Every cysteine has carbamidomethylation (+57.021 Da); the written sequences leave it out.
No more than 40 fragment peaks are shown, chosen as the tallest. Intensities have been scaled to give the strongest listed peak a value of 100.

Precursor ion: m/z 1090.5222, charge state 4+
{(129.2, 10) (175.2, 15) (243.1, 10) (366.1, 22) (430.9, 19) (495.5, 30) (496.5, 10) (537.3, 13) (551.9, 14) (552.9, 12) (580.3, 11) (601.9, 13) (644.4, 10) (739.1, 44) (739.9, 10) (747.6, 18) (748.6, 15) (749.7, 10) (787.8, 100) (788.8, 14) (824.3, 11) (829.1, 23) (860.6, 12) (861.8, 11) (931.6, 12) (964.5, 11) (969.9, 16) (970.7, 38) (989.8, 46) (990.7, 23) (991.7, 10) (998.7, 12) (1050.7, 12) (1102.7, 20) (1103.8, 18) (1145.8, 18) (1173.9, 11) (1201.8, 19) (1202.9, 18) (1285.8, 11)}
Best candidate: not identified

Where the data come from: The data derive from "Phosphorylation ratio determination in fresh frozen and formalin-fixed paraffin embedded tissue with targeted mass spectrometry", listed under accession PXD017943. The sample was sourced from Homo sapiens. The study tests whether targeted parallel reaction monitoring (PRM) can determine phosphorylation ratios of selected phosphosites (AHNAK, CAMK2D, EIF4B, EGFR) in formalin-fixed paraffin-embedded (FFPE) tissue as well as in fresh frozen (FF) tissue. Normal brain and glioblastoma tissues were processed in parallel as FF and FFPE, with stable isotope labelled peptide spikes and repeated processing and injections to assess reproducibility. The sample: material: fresh frozen brain tissue; clinical group: glioblastoma multiforme. The measurements were made on Orbitrap Fusion Lumos. MS2 resolution: low (0.5 m/z tolerance).